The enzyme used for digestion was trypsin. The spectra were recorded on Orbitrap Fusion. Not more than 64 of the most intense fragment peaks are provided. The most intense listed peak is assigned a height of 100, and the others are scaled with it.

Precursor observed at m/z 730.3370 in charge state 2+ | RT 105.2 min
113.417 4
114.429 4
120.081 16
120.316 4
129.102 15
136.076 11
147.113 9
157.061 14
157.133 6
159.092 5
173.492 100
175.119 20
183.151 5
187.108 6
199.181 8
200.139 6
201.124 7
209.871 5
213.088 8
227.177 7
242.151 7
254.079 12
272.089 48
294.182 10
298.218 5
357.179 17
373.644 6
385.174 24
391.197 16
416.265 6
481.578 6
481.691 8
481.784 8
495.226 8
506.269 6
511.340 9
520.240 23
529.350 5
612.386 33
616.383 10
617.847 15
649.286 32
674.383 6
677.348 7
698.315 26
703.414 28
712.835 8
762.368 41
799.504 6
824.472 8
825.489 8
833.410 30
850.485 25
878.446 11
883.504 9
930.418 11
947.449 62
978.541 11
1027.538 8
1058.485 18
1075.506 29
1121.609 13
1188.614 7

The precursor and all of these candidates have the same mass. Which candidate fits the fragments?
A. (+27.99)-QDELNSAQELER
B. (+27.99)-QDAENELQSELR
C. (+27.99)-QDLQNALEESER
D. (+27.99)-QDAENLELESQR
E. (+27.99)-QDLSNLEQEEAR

Option C: (+27.99)-QDLQNALEESER. b and y ions with a match: 3 for A, 3 for B, 12 for C, 3 for D and 5 for E.

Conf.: 90%
Fragment annotation:
y1 175.119
y3 391.197
y4 520.240
y5 649.286
y6 762.368
y7 833.410
y8 947.449
y9 1075.506
b1 157.061
b2 272.089
b3 385.174
b6 698.315
y8-NH3 930.418
y9-NH3 1058.485
b2-H2O 254.079
b4-H2O 495.226
a3 357.179
internal LQ 242.151